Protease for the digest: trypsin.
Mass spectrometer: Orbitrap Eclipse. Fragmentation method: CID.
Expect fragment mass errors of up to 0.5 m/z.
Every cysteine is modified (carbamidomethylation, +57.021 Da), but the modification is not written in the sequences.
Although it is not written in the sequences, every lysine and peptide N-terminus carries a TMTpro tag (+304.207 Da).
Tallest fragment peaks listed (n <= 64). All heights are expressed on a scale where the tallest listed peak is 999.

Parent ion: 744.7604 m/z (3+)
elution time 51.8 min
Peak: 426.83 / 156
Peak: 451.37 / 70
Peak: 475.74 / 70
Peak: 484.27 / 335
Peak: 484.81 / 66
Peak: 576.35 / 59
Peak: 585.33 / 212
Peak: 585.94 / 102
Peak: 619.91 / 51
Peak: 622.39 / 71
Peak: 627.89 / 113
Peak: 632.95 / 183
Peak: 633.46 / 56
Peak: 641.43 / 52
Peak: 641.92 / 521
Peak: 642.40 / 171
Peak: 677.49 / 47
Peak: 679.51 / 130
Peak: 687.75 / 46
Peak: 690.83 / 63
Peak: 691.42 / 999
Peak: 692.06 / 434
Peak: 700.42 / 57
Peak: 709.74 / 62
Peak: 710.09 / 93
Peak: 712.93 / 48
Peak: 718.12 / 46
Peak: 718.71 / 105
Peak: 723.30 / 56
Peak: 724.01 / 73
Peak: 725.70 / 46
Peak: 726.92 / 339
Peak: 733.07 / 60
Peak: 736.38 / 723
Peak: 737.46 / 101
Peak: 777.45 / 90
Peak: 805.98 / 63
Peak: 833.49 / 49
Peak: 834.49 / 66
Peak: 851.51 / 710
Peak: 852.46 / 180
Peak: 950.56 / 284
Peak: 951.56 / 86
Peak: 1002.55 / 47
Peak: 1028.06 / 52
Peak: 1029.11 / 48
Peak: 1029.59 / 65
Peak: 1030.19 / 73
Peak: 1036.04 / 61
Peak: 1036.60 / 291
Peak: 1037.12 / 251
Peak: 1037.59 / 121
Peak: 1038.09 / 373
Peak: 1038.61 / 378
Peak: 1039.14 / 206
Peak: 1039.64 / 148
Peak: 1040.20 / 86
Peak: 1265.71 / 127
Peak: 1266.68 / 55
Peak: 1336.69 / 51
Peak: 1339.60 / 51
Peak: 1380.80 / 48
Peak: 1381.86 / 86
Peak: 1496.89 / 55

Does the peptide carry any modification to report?
No modification to report.

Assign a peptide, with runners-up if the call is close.
KDDTTIVDGGGNK
ID confidence: near certain, 99%

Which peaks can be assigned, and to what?
451.37 y1 +K | 622.39 y3 +GN | 679.51 y4 +G | 736.38 y5 +G | 851.51 y6 +D | 950.56 y7 +V | 475.74 y7++ | 1265.71 y10 +TTI | 1380.80 y11 +D | 690.83 y11++ | 484.27 b3++ +KDD | 585.33 b5++ +TT | 641.92 b6++ +I | 1381.86 b7 +V | 1496.89 b8 +D | 777.45 b9++ +G | 805.98 b10++ +G | 833.49 y6-H2O | 632.95 b6-H2O++ | 951.56 y7 13C | 1266.68 y10 13C